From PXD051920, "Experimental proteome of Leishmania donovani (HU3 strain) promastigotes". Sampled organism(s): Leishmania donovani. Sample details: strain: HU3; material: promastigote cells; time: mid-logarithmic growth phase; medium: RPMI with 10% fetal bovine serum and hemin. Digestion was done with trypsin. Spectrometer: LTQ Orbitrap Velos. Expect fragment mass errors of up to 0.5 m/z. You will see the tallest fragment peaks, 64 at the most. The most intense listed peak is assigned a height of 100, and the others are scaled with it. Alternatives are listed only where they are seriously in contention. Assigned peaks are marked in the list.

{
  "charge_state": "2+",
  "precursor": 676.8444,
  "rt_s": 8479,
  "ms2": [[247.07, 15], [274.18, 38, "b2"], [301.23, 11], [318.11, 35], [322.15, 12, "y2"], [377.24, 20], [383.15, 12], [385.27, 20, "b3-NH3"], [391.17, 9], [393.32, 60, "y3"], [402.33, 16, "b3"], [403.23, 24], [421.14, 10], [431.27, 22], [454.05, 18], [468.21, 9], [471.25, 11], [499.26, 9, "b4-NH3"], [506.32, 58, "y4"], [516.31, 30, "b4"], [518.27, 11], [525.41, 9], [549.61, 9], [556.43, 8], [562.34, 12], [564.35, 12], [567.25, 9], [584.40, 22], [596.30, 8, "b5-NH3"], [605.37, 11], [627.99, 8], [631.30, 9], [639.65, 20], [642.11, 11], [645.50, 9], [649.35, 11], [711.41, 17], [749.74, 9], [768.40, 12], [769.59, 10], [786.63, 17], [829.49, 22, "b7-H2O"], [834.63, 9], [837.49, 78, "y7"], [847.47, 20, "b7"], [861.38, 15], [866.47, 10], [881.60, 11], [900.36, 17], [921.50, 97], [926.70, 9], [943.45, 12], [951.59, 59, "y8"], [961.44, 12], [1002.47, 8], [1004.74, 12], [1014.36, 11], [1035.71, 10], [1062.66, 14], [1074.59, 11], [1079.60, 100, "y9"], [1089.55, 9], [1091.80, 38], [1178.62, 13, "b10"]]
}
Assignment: SWQNPAYIAFR [almost certain]
Mods: none
Molecular formula: C64H89N17O16
Calculated monoisotopic mass: 1351.6673 Da
Intensity explained: 42%
Backbone bonds with an ion: 7 of 10
Order taken from the database: S1-W2, P5-Y7